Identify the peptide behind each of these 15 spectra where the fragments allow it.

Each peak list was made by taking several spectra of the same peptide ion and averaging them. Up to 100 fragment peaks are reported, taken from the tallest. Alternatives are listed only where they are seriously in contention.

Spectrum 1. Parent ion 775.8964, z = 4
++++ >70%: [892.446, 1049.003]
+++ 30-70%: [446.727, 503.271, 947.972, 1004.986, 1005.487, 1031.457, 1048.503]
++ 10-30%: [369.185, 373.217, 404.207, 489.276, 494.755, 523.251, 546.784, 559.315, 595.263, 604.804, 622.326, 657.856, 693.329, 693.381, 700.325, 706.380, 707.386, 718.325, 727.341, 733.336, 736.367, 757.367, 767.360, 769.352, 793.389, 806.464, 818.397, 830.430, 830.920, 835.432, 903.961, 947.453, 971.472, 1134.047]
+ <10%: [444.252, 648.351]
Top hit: KQHEVNVGISN[+0.9840]SFGFGGHNSVVVFAPFKP (confidence 0.50) / KQHEVNVGISNSFGFGGHN[+0.9840]SVVVFAPFKP (confidence 0.35)
These differ only in where the modification sits.
Identified fragments (top candidate):
y20++ isotope	1049.003
b8	892.446
b8++	446.727
b9++	503.271
y20++	1048.503
y19++ isotope	1005.487
y19++	1004.986
b6	736.367
y16++	830.430
b7	835.432
y16++ isotope	830.920
b10++	546.784
y5	559.315
y18++	947.453
y3-H2O	373.217
b9-NH3++	494.755
y17++	903.961
y15-NH3++	793.389
b5	622.326
b4	523.251
y6	706.380
b7-NH3	818.397
y8-NH3++	444.252

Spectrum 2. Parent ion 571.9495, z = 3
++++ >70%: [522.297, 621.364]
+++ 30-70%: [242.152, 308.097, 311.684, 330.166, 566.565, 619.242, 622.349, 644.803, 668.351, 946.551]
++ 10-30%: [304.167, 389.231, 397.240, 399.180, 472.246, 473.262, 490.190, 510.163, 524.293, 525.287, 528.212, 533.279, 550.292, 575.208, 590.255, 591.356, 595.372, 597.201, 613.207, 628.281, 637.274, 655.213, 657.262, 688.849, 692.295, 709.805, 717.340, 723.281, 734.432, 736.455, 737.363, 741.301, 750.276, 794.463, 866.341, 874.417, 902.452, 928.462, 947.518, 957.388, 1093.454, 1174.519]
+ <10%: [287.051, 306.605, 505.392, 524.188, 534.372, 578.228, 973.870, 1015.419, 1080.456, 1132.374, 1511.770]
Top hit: ISEC[+57.0215]FMPDLVSLFR (confidence 0.99)
Calculated mass: 1712.8266 Da
Identified fragments:
y5	621.364
y4	522.297
y8	946.551
b3	330.166
b5-H2O	619.242
b10-H2O	1174.519
b9	1093.454
b5	637.274
b6-H2O	750.276
y6	734.432
b4	490.190

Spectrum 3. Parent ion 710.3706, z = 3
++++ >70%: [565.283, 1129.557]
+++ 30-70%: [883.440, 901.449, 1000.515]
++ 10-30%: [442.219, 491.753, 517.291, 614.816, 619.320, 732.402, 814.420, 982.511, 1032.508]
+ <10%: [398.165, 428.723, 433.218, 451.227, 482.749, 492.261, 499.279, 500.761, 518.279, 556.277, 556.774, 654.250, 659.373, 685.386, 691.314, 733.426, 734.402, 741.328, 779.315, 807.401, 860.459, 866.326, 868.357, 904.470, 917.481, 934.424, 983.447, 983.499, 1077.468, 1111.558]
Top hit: KLSSTPAESVPDGQLTELEK (confidence 0.99)
Calculated mass: 2128.0899 Da
Identified fragments:
y10++	565.283
y10	1129.557
b10	1000.515
b9-H2O	883.440
b9	901.449
b9-H2O++	442.219
b10-H2O++	491.753
y9	1032.508
y11++	614.816
b8	814.420
y6	732.402
y5	619.320
b10-H2O	982.511
b5	517.291
y10-NH3++	556.774
y8	917.481
b5-H2O	499.279
b9++	451.227
internal-PDGQ	398.165
b10++	500.761
y4	518.279
y7	860.459
b10-H2O++ isotope	492.261
y10-H2O++	556.277
b10-NH3	983.499

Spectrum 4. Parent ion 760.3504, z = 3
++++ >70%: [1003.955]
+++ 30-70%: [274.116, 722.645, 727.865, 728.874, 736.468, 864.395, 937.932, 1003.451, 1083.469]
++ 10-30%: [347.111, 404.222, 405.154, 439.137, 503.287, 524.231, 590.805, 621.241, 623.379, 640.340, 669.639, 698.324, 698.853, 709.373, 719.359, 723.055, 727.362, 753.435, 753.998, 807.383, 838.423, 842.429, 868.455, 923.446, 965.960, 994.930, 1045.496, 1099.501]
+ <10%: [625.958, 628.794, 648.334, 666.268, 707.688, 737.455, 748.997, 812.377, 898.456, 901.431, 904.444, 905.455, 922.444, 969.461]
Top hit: IC[+57.0215]MFNC[+57.0215]GTAENLDLHVQTR (confidence 0.99)
Calculated mass: 2278.0293 Da
Identified fragments:
y17++ isotope	1003.955
y17++	1003.451
y16++	937.932
y15++	864.395
y18+++	722.645
b2	274.116
y13++ isotope	727.865
y18++	1083.469
y14++	807.383
y13++	727.362
b3	405.154
y3	404.222
y12++	698.853
y7	868.455
y5	640.340
y4	503.287
internal-C[+57.0215]MF	439.137
y6	753.435
y17-NH3++	994.930
b5	666.268
y11++	648.334

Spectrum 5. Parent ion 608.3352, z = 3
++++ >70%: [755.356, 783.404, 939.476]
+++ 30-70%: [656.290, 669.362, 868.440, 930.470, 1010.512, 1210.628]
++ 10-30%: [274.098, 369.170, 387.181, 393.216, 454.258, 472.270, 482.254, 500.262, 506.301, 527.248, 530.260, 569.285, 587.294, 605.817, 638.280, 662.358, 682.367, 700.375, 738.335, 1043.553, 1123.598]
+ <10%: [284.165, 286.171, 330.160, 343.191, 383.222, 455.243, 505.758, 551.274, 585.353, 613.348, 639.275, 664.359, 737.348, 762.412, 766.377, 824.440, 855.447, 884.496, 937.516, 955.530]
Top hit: LGESLISLAAIVENEHK (confidence 0.99)
Calculated mass: 1821.9836 Da
Identified fragments:
y6	755.356
y8	939.476
y9	1010.512
y5	656.290
y7	868.440
y11	1210.628
b7-H2O	682.367
b4	387.181
y10	1123.598
y11++	605.817
b5	500.262
y4	527.248
b4-H2O	369.170
b7	700.375
a5	472.270
y12++	662.358
y6-NH3	738.335
b5-H2O	482.254
internal-GES	274.098
y5-H2O	638.280
y2	284.165
b10-H2O	937.516
y16++	855.447
b9	884.496
y6-H2O	737.348
y14++	762.412
internal-SLAA	343.191
y9++	505.758
b10	955.530
b6	613.348
y5-H2O isotope	639.275
a6	585.353
internal-ESL	330.160

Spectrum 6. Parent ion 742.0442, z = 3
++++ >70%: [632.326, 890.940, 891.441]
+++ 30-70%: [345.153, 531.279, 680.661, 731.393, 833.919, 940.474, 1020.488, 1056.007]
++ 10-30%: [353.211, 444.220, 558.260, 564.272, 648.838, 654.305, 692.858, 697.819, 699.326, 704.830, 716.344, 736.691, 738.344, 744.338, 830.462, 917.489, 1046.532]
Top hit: LAC[+57.0215]VNWPSHLESVVTEGLGR (confidence 0.99)
Calculated mass: 2223.1106 Da
Identified fragments:
y16++ isotope	891.441
y6	632.326
y16++	890.940
y18++	1020.488
y7	731.393
y15++	833.919
b3	345.153
y5	531.279
y19++	1056.007
y18+++	680.661
y9	917.489
b6	744.338
y10	1046.532
b5	558.260
b12++	697.819
b4	444.220
b13-H2O++	738.344
a6	716.344
y12++	648.838
b11++	654.305
y8	830.462
internal-PSHLE	564.272

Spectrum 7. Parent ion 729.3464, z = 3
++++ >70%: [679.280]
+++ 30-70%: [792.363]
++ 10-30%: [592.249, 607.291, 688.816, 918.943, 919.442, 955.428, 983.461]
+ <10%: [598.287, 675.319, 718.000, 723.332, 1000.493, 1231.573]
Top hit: GYESIIHSIGSSYLSTDGN[+0.9840]GK (confidence 0.90)
Calculated mass: 2185.0175 Da
Identified fragments:
y7	679.280
y8	792.363
y6	592.249
y19++	983.461
y18++ isotope	919.442
y9	955.428
y18++	918.943
b12-H2O++	607.291
b13-H2O++	688.816
precursor-H2O+++	723.332
b12	1231.573
b9	1000.493

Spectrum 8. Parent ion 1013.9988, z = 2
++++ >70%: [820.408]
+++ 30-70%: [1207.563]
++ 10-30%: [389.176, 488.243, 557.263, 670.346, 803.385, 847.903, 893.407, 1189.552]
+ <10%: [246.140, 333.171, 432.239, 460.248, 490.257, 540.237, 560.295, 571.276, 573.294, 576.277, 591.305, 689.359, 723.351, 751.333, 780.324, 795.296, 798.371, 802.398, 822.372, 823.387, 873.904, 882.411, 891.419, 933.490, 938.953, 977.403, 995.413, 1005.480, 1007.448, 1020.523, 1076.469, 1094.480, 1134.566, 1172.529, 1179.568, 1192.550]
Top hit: IVGGYTC[+57.0215]AANSIPYQVSLN (confidence 0.99)
Calculated mass: 2025.9830 Da
Identified fragments:
y7	820.408
b12	1207.563
internal-PYQ	389.176
b12-H2O	1189.552
internal-PYQV	488.243
b9	893.407
y7-NH3	803.385
b11	1094.480
b8	822.372
b10	1007.448
y5	560.295
y4	432.239
y3	333.171
y8	933.490
y7-H2O	802.398
b11-H2O	1076.469
b8 isotope	823.387
b7	751.333
b6	591.305
b5	490.257
y2	246.140
y10	1134.566
precursor-NH3++	1005.480
y9	1020.523
a12	1179.568
y6	723.351
b6-H2O	573.294

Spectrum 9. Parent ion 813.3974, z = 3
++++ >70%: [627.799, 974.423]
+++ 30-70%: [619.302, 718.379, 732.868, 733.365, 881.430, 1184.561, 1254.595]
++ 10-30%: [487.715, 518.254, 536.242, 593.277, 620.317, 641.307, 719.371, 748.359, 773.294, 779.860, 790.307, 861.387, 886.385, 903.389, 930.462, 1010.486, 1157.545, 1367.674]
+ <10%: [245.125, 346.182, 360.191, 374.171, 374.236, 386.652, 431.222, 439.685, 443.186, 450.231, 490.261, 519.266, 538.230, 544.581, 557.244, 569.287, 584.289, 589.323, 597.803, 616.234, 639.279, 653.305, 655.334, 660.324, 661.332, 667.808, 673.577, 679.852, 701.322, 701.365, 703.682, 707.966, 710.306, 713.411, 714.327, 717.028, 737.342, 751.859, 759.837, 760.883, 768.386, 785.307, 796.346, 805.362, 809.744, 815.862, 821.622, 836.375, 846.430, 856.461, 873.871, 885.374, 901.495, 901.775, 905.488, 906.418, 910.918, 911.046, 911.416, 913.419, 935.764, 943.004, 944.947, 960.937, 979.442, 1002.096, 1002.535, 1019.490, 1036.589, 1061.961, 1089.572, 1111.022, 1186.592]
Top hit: HEYWSSLAPLPFEYVTSAGQR (confidence 0.99)
Calculated mass: 2437.1703 Da
Identified fragments:
y11++	627.799
b8	974.423
y8	881.430
b10	1184.561
y7	718.379
y13++ isotope	733.365
y6	619.302
y13++	732.868
y11	1254.595
b7	903.389
y5	518.254
b9++	536.242
y9	1010.486
b8++	487.715
y7 isotope	719.371
y10	1157.545
b6	790.307
y12	1367.674
b11++	641.307
b7-H2O isotope	886.385
b7-H2O	885.374
b16++	960.937
b4	616.234
y3	360.191
y4	431.222
internal-PFE	374.171
y14++	768.386
internal-PFEYVT	737.342
b7-H2O++	443.186
b6-H2O++	386.652
y5 isotope	519.266
internal-PF	245.125

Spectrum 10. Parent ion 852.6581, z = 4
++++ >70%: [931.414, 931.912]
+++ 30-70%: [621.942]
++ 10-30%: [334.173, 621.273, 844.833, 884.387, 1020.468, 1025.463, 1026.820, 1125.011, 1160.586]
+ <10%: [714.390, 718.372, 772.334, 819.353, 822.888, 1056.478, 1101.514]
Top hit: GYIPSVTNSQISGEIPGASPDHHMMSPTGNIGR (confidence 0.60)
Identified fragments:
y18++ isotope	931.912
y18++	931.414
y18+++	621.273
b3	334.173
y30+++	1025.463
b11	1160.586
y7	714.390
b7	718.372

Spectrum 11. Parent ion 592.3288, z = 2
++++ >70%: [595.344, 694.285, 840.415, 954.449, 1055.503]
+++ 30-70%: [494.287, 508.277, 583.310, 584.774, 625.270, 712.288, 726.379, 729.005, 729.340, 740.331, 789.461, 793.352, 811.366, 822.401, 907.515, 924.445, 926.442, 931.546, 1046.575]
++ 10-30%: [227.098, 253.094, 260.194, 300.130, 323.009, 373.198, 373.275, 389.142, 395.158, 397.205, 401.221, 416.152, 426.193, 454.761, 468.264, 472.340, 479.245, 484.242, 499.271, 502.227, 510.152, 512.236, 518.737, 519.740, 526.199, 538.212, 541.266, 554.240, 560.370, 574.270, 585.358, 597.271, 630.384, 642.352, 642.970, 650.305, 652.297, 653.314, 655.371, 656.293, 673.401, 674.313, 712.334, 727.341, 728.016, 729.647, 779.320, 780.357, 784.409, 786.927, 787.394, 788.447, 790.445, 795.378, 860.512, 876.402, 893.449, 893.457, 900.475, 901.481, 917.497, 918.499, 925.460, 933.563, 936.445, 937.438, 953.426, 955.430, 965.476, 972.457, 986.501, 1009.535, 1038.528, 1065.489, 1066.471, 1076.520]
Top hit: HDAAMVSVLLK (confidence 0.99)
Calculated mass: 1182.6431 Da
Identified fragments:
b7-H2O	694.285
y7	789.461
y9	931.546
y10	1046.575
b8-H2O	793.352
b8	811.366
b7	712.288
b9	924.445
precursor-H2O++	583.310
b6	625.270
b9 isotope	925.460
b4	395.158
b5	526.199
y3	373.275
a6	597.271
internal-DAAM	389.142
y4	472.340
b2	253.094
y2	260.194
y8	860.512

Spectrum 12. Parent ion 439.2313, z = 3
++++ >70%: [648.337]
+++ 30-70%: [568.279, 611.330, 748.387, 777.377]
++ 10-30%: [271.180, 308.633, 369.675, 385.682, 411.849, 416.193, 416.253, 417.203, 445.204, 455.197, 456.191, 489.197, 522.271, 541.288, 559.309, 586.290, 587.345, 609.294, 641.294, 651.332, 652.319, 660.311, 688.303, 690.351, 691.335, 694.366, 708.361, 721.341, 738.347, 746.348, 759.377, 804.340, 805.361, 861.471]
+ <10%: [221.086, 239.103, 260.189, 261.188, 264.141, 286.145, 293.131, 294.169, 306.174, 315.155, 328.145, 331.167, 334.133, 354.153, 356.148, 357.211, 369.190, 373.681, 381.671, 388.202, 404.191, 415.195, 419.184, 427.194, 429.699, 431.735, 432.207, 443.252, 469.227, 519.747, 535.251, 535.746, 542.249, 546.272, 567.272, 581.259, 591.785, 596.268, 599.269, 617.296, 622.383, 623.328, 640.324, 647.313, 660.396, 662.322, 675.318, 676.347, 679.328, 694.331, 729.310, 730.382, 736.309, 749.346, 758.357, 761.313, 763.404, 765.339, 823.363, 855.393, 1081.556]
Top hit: HPGYIHTSYLK (confidence 0.99)
Calculated mass: 1314.6721 Da
Identified fragments:
b5	568.279
y5	611.330
y6	748.387
y7	861.471
b4	455.197
y2	260.189
y6-H2O	730.382
y9	1081.556
a3	264.141

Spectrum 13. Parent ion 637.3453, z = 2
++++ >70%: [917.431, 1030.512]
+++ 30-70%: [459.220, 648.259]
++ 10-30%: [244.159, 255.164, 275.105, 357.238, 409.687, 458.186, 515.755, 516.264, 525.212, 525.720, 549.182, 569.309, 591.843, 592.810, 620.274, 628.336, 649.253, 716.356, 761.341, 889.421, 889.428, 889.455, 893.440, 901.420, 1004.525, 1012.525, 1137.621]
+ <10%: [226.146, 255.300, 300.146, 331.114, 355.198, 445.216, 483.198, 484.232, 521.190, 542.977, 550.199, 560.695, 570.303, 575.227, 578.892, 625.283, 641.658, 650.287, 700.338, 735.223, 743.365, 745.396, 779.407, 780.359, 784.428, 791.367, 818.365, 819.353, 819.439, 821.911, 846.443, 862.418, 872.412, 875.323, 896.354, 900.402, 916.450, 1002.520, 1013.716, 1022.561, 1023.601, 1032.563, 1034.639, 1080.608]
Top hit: HGGC[+57.0215]HVLGVIPK (confidence 0.99)
Calculated mass: 1272.6761 Da
Identified fragments:
b10	1030.512
b9	917.431
b6	648.259
b9++	459.220
y2	244.159
b7	761.341
y3	357.238
precursor-H2O++	628.336
b5	549.182
a9	889.428
b6 isotope	649.253
b10++	515.755
b10-H2O	1012.525
b8++	409.687
a10	1002.520
y9	1022.561
a5	521.190
b8	818.365

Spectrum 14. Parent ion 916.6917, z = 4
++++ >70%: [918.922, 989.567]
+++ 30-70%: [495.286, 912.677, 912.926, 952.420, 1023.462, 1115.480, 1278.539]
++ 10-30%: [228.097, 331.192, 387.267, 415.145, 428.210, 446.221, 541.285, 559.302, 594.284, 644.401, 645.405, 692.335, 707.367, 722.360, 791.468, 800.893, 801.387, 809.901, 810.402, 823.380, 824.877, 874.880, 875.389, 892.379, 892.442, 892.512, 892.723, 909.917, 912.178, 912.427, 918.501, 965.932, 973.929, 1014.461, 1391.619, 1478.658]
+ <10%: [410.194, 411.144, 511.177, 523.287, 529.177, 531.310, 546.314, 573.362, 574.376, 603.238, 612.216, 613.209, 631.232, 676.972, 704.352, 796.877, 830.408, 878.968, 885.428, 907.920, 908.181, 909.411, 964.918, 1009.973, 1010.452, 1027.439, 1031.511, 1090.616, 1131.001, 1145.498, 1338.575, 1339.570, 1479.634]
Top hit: HEEVVIGQYDGYKDDPTVPDDSNTPTFASVVLR (confidence 0.90)
Calculated mass: 3662.7377 Da
Identified fragments:
y9	989.567
b18++	1023.462
b23-H2O++	1278.539
precursor-NH3++++ isotope	912.677
y9++	495.286
precursor-NH3++++ 2nd isotope	912.926
y15++ isotope	810.402
b6	707.367
b24+++ isotope	892.723
y15++	809.901
y7	791.468
b18-H2O++	1014.461
y15-NH3++	801.387
precursor-NH3++++	912.427
b17++	973.929
precursor-H2O++++	912.178
b15++ isotope	875.389
y3	387.267
b15++	874.880
internal-PDDS	415.145
b5	594.284
y6	644.401
y8	892.512
b24+++	892.379
y15-H2O++	800.893
b8	892.442
y10	1090.616
internal-PDDSN	529.177
b17-H2O++	964.918
y5	573.362

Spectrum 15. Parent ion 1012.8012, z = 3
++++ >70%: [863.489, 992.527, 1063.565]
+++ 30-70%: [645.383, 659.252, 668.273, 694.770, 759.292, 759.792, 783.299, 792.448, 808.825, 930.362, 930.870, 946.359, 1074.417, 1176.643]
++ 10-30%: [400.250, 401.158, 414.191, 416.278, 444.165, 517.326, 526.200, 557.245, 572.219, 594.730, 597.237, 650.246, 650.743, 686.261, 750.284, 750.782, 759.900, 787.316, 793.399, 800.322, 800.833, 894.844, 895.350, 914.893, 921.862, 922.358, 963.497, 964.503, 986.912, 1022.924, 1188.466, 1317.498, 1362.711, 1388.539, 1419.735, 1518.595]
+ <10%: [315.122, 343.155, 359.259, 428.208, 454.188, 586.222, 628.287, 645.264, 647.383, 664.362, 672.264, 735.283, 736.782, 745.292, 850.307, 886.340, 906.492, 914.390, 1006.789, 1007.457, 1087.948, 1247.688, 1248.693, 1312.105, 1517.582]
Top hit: HLDC[+57.0215]AADYQN[+0.9840]EAEVGDALAEAFQTGLVK (confidence 0.95)
Calculated mass: 3035.3818 Da
Identified fragments:
y10	1063.565
y9	992.527
y8	863.489
y7	792.448
b13++	759.792
b7	783.299
b17++	930.870
b6	668.273
b9	1074.417
b8	946.359
y6	645.383
y11	1176.643
y5	517.326
y4	416.278
y14	1419.735
b12-H2O++	686.261
b13-H2O++	750.782
internal-QN[+0.9840]EA	444.165
b16++	895.350
b19++	1022.924
b5	597.237
b11-H2O++	650.743
b14-H2O++	800.322
b17-NH3++	922.358
y13	1362.711
y15++	759.900
internal-EVGD	401.158
b14-H2O++ isotope	800.833
b17-H2O++	921.862
b4	526.200
y12 isotope	1248.693
y12	1247.688
y3	359.259
precursor-H2O+++	1006.789
internal-VGDA	343.155
b16-H2O++	886.340
b10-H2O++	586.222

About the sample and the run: The origin of the sample is Zea mays. Ions fragmented via CID.